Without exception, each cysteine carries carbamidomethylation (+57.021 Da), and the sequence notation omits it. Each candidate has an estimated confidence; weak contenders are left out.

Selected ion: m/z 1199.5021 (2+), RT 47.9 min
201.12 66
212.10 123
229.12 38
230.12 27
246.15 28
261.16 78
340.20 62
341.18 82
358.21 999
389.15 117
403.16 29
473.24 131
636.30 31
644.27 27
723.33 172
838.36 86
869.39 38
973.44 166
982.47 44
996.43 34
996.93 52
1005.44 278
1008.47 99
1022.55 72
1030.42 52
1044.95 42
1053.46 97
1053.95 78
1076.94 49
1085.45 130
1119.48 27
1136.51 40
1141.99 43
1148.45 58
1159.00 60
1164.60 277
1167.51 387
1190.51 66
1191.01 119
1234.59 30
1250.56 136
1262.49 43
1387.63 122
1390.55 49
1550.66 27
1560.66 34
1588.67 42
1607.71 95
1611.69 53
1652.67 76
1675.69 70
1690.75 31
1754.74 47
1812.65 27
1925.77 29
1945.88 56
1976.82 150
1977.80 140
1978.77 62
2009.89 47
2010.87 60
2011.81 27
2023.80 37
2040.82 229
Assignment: DICPSAM[Oxidation]GYHNQGLDSYDPNK
Confidence: 99%
PTMs: oxidation on M7
Chemical formula: C100H148N28O37S2
Theoretical neutral mass: 2397.0002 Da
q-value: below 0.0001
Precursor neutral mass: 2396.990 Da
Stretches of unproven order: P4-A6, G13-L14, N20-K21
Fragment ions:
201.12,a2
212.10,int(PN)
229.12,b2
261.16,y2
340.20,y3-H2O
341.18,y3-NH3
358.21,y3
389.15,b3
403.16,int(PSAM[Oxidation])
473.24,y4
636.30,y5
644.27,b6
723.33,y6
838.36,y7
973.44,y18-CH4SO(2+)
996.43,y18-H2O(2+)
996.93,y18-NH3(2+)
1005.44,y18(2+)
1008.47,y9
1076.94,y19-NH3(2+)
1085.45,y19(2+)
1119.48,y10-NH3
1136.51,y10
1141.99,y20(2+)
1148.45,b10
1167.51,precursor-CH4SO(2+)
1190.51,precursor-H2O(2+)
1191.01,precursor-NH3(2+)
1250.56,y11
1262.49,b11
1387.63,y12
1390.55,b12
1550.66,y13
1560.66,b14
1607.71,y14
1611.69,b15-CH4SO
1675.69,b15
1690.75,y15-CH4SO
1754.74,y15
1925.77,b17
2009.89,y18
2023.80,b18-NH3
2040.82,b18

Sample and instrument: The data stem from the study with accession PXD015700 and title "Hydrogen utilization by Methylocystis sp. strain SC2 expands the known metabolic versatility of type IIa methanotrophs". The sample originates from Methylocystis hydrogenophila. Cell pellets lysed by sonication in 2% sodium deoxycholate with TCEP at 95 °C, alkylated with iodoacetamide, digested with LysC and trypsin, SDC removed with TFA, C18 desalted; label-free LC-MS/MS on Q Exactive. Sample details: strain: SC2; material: cells. For digestion, trypsin was used. Instrument for these spectra: Q Exactive.